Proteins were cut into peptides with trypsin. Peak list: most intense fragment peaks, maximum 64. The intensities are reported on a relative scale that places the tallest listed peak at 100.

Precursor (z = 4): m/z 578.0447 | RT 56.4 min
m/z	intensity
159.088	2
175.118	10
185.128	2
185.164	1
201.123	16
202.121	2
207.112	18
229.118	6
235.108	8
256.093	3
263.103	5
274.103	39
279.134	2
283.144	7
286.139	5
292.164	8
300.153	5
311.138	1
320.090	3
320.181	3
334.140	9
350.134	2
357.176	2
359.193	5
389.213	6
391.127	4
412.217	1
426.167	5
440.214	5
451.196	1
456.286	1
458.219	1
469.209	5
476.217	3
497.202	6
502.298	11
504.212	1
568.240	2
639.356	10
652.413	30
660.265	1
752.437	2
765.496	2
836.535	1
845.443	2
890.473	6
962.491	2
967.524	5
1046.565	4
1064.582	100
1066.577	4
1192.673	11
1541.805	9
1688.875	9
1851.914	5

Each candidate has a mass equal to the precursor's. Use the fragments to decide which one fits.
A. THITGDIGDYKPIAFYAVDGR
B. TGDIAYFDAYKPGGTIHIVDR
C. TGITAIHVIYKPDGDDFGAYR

Chosen: B (TGDIAYFDAYKPGGTIHIVDR). Matched b and y ions: 1 for A, 14 for B and 1 for C.

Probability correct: 0.99
Fragment assignments:
| m/z | ion |
|---|---|
| 175.118 | y1 +R |
| 389.213 | y3 +VD |
| 502.298 | y4 +I |
| 639.356 | y5 +H |
| 320.181 | y5^2+ |
| 752.437 | y6 +I |
| 967.524 | y9 +GGT |
| 1064.582 | y10 +P |
| 1192.673 | y11 +K |
| 1541.805 | y14 +DAY |
| 1688.875 | y15 +F |
| 1851.914 | y16 +Y |
| 274.103 | b3 +TGD |
| 458.219 | b5 +IA |
| 1046.565 | y10-H2O |
| 256.093 | b3-H2O |
| 440.214 | b5-H2O |
| 185.128 | int IA |
| 201.123 | int DI-CO |
| 207.112 | int AY-CO |
| 229.118 | int DI |
| 235.108 | int AY |
| 263.103 | int FD |
| 283.144 | int YF-CO |
| 286.139 | int GDI |
| 292.164 | int YK |
| 300.153 | int DIA |
| 311.138 | int YF |
| 334.140 | int FDA |
| 350.134 | int DAY |
| 357.176 | int GDIA |
| 426.167 | int YFD |
| 497.202 | int AYFD |
Probable co-eluting peptide: GDM[Oxidation]ALPVPALR/2 at m/z 578.32, with b3 320.090, b4 391.127, b5 504.212, y6 652.413, y7 765.496, y8 836.535